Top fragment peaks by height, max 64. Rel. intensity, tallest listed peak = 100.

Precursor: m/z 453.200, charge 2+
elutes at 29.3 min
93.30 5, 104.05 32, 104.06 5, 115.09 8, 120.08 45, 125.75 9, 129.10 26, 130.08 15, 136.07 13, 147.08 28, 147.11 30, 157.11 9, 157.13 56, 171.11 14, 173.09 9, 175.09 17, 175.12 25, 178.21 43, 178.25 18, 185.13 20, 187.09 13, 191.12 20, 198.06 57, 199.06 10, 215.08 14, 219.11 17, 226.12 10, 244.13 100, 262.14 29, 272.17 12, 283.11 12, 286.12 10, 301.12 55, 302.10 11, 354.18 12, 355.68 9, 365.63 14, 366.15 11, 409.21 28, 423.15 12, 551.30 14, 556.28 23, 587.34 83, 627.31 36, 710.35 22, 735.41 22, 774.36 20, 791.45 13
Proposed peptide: MM(+15.99)AFFDK, probability 0.70; or M(+15.99)MAFFDK, probability 0.30
The doubt is over which residue is modified.
Protein match: Uncharacterized protein (I4F81_003947, A0ACC3BUX5); Measured neutral mass: 904.385 Da
Interpreted peaks, assuming the first: 147.11 y1; 262.14 y2; 409.21 y3; 556.28 y4; 627.31 y5; 129.10 y1-H2O; 130.08 y1-NH3; 244.13 y2-H2O; 710.35 y6-CH4SO; 215.08 b2-CH4SO; 104.05 imm(M); 120.08 imm(F)

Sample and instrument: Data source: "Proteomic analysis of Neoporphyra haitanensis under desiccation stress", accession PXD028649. This one is from Pyropia haitanensis. Experimental condition: material: thalli; treatment: desiccation to 5% relative water content. Protease: trypsin. The measurements used Orbitrap Fusion Lumos as the mass spectrometer and HCD for fragmentation.